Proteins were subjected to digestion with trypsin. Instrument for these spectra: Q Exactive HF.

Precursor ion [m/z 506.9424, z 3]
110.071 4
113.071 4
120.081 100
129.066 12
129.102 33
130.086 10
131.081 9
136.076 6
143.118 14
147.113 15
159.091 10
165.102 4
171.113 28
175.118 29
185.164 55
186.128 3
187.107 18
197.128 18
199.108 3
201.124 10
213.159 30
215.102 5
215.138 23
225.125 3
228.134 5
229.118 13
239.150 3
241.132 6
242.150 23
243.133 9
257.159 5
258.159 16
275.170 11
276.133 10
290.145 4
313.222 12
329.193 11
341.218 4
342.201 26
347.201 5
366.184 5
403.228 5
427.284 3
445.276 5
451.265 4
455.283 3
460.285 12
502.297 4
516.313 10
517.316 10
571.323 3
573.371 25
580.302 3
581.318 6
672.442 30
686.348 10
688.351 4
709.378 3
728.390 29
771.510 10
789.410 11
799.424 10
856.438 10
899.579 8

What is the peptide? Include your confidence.
LVEIFQTNEAVQK - firm

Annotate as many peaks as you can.
immonium F 120.081 | y1-H2O 129.102 | y1-NH3 130.086 | y1 147.113 | a2 185.164 | b2 213.159 | y2-H2O 257.159 | y2 275.170 | b3 342.201 | y4 445.276 | b4 455.283 | y10-H2O^2 580.302 | y6 688.351 | y7 789.410

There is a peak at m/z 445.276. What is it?
What appears at m/z 445.276 is y4, namely the last 4 residues (AVQK), charge 1+.

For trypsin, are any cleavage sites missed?
There are none.

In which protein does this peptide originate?
MetQ/NlpA family ABC transporter substrate-binding protein (NMQ05_05960, A0ACD4B9F6, Microbacterium maritypicum), residues 256 to 268.

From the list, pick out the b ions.
b2, b3 and b4.